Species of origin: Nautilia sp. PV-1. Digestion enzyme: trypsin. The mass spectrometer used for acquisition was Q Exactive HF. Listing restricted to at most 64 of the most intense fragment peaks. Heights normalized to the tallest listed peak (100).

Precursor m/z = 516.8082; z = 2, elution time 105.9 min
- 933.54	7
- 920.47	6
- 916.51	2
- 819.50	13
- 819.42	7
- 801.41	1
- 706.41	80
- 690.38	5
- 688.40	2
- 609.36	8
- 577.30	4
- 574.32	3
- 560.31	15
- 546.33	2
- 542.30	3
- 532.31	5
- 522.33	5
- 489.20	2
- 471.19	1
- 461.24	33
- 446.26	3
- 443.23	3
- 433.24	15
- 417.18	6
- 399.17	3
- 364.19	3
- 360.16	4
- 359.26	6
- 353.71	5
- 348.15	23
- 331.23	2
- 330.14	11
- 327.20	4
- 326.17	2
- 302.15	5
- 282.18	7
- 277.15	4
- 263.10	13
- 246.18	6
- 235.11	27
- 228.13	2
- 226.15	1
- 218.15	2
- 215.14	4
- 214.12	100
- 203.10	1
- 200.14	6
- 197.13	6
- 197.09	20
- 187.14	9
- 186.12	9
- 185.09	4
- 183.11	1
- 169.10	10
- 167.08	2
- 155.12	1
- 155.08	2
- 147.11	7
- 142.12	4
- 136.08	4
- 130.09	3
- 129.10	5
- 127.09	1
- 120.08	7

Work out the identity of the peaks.
147.11 [y1 +K]; 246.18 [y2 +V]; 359.26 [y3 +L]; 522.33 [y4 +Y]; 609.36 [y5 +S]; 706.41 [y6 +P]; 353.71 [y6++]; 819.50 [y7 +I]; 933.54 [y8 +N]; 214.12 [b2 +VN]; 327.20 [b3 +I]; 129.10 [y1-H2O]; 130.09 [y1-NH3]; 688.40 [y6-H2O]; 916.51 [y8-NH3]; 197.09 [b2-NH3]; 186.12 [a2]; 167.08 [internal-PS-H2O]; 185.09 [internal-PS]; 200.14 [internal-NI-CO]; 228.13 [internal-NI]; 277.15 [internal-YL]; 330.14 [internal-PSY-H2O]; 348.15 [internal-PSY]; 364.19 [internal-SYL]; 461.24 [internal-IPSY]; 560.31 [internal-PSYLV]; 136.08 [imm. Y]

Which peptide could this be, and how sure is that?
* VNIPSYLVK (secure, 99%)